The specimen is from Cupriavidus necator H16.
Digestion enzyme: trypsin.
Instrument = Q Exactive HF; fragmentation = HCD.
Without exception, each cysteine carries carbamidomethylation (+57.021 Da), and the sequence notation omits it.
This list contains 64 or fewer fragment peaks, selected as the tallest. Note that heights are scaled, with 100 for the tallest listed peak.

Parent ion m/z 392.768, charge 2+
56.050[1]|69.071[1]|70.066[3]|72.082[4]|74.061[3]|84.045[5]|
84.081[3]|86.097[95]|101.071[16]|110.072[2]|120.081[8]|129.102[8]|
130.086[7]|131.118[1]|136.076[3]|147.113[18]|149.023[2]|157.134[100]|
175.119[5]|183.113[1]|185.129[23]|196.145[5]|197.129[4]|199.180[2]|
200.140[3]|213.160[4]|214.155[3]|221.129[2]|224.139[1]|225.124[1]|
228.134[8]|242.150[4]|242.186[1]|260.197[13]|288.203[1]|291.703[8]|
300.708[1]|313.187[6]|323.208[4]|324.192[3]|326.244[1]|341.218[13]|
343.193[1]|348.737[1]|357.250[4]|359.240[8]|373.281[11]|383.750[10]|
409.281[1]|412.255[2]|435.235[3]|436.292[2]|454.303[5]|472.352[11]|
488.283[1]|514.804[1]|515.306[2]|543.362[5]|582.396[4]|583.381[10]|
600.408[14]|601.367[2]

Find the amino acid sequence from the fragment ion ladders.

The neutral mass of the precursor (m/z 392.768, 2+) is 783.521 Da.

Here is the y series, read from the C-terminus and starting from water plus a proton (19.018):
y1 147.113: +128.095 = K
y2 260.197: +113.084 = L/I
y3 373.281: +113.084 = L/I
y4 472.352: +99.071 = V
y5 600.408: +128.056 = Q
Gap between the last y ion and the whole peptide (MH+): 184.12 = perhaps A + L/I (order unknown)

The b series goes from the N-terminus, and its starting value is a proton (1.007):
b2 185.129: +184.122 = perhaps A + L/I (order unknown)
b3 313.187: +128.058 = Q
b4 412.255: +99.068 = V
Step from the final b ion to the whole peptide (MH+ - H2O): 354.26 = a gap that this step does not resolve

So far the sequence reads {184.122}QVLLK, with masses in place of the unread parts. Mass does not tell L from I, so L stands for either.

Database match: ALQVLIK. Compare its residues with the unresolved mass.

Gap 184.122 -> AL (184.121)
The peptide's calculated mass is 783.522 Da.

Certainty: very strong, 99%
What each peak is: 72.082 imm. V, 84.045 imm. Q-17, 84.081 imm. K-17, 86.097 imm. L/I, 101.071 imm. Q, 129.102 y(1)-18, 130.086 y(1)-17, 147.113 y(1), 157.134 a(2), 185.129 b(2), 200.140 int. QV-28, 213.160 int. VL, 214.155 int. LQ-28, 228.134 int. QV, 242.150 int. LQ, 242.186 y(2)-18, 260.197 y(2), 300.708 y(5)^2, 313.187 b(3), 326.244 int. VLI, 341.218 int. LQV, 348.737 y(6)-17^2, 357.250 y(6)^2, 373.281 y(3), 412.255 b(4), 454.303 int. LQVL, 472.352 y(4), 583.381 y(5)-17, 600.408 y(5)